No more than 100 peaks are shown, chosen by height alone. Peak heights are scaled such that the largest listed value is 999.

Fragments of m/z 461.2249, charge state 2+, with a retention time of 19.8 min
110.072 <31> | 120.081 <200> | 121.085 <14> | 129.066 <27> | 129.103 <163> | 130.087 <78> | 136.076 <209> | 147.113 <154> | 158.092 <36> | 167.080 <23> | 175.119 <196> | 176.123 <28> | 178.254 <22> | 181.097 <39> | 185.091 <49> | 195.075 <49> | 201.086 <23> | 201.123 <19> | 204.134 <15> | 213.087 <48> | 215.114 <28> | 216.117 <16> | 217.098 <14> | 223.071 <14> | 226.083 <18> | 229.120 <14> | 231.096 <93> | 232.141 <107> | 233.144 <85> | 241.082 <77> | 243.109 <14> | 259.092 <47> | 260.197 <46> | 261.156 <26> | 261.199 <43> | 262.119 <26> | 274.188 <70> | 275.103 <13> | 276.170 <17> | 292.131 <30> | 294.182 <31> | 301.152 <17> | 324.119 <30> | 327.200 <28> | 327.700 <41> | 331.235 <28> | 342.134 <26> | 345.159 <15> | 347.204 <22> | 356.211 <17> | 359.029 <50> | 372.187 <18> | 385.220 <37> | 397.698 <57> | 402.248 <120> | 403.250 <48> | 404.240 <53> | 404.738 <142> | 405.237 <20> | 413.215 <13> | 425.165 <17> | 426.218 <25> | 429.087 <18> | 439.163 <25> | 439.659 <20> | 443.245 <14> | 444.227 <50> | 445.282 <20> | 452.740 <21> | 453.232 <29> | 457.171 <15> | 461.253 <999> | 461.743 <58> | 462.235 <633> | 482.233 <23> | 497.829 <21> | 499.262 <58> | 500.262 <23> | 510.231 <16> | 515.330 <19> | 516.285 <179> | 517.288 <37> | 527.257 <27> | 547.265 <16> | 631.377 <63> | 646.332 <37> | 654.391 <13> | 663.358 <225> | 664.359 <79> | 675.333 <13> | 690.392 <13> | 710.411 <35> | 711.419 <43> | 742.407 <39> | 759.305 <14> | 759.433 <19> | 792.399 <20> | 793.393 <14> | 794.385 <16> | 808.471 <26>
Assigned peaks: y1 +R at 175.119 | y2 +V at 274.188 | y3 +Q at 402.248 | y4 +N at 516.285 | y5 +F at 663.358 | y6 +E at 792.399 | b2 +EE at 259.092 | y1-NH3 at 158.092 | y3-NH3 at 385.220 | y4-NH3 at 499.262 | y5-NH3 at 646.332 | b2-H2O at 241.082 | a2 at 231.096 | Imm-F at 120.081 | Imm-F iso1 at 121.085 | y1 iso1 at 176.123 | y3 iso1 at 403.250 | y4-NH3 iso1 at 500.262 | y4 iso1 at 517.288 | y5 iso1 at 664.359
Candidate: EEFNQVR (99%)
PTMs: none
Formula: C39H60N12O14
Monoisotopic mass: 920.4352 Da
Bond coverage: 6 of 6
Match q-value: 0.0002
Precursor neutral mass: 920.435 Da

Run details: Taxon: Moorella thermoacetica ATCC 39073. Sample details: strain: ATCC 39073. Protease for the digest: trypsin. The peptide ions were fragmented by HCD; the mass spectrometer was Orbitrap Fusion Lumos.